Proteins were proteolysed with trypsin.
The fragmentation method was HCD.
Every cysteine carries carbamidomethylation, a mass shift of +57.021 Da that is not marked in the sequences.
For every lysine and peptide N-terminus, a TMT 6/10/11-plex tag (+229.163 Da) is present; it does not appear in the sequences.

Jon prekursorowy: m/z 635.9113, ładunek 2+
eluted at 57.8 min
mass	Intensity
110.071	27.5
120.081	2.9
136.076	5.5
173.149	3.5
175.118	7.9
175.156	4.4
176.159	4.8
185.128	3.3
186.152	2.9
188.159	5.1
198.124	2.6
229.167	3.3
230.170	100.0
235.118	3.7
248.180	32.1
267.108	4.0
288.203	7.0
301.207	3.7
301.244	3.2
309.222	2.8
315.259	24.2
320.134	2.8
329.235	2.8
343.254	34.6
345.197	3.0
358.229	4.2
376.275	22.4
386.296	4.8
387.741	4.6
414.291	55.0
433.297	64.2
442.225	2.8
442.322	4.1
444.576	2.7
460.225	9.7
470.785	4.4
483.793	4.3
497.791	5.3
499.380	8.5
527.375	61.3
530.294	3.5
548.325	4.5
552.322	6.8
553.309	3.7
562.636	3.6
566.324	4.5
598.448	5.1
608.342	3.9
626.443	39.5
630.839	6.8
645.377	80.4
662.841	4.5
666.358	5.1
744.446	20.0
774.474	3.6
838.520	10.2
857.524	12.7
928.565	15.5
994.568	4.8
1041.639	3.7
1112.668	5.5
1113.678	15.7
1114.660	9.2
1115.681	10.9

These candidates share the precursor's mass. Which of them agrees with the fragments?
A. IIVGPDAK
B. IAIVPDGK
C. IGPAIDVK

B, i.e. IAIVPDGK. b and y ion matches: 3 for A, 12 for B and 3 for C.

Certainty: 99%
Fragment ions: 185.128: internal AI | 230.170: whole tag | 315.259: a1 | 343.254: b1 | 376.275: y1 | 386.296: a2 | 414.291: b2 | 433.297: y2 | 499.380: a3 | 527.375: b3 | 548.325: y3 | 598.448: a4 | 626.443: b4 | 645.377: y4 | 744.446: y5 | 838.520: b6 | 857.524: y6 | 928.565: y7